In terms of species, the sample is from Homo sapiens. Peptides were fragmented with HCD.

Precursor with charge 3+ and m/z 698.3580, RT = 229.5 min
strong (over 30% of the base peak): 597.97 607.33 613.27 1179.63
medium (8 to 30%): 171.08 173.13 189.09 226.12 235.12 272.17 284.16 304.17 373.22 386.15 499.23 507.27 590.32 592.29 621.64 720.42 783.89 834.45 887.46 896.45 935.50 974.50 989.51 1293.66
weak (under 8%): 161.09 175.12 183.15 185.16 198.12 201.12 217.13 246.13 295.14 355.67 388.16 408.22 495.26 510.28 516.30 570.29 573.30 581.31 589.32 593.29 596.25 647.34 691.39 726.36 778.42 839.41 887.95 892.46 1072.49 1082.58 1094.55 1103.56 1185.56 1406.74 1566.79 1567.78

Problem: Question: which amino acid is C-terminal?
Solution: Residue: arginine (R).

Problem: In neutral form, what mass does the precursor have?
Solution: Result 2092.052 Da; calc: (m/z − 1.00728) × 3.

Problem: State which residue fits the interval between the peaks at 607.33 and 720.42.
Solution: Subtraction gives 113.09, which matches the residue mass of leucine or isoleucine (L/I) (113.08).

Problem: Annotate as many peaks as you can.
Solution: y1 (175.12) | y2 (272.17) | y3 (373.22) | y4 (510.28) | y5 (607.33) | y5(2+) (304.17) | y6 (720.42) | y7 (834.45) | y8 (935.50) | y9 (1082.58) | y10 (1179.63) | y10(2+) (590.32) | y11 (1293.66) | y11(2+) (647.34) | y12 (1406.74) | y13 (1566.79) | y13(2+) (783.89) | y15(2+) (896.45) | y15(3+) (597.97) | b2 (189.09) | y5-H2O (589.32) | y10-H2O(2+) (581.31) | y14-NH3(2+) (839.41) | b2-H2O (171.08) | b3-H2O (284.16) | a2 (161.09) | internal SL-CO (173.13) | internal PQ-CO (198.12) | internal SL (201.12) | internal PQ (226.12) | internal PH (235.12) | internal PQC[+57.0215] (386.15) | internal C[+57.0215]IN (388.16) | internal LPQC[+57.0215] (499.23) | internal PFTNL (573.30) | internal PQC[+57.0215]IN (613.27) | y13+i (1567.78)

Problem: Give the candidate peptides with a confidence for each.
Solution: TSLPQC[+57.0215]INPFTNLPHTPR 0.99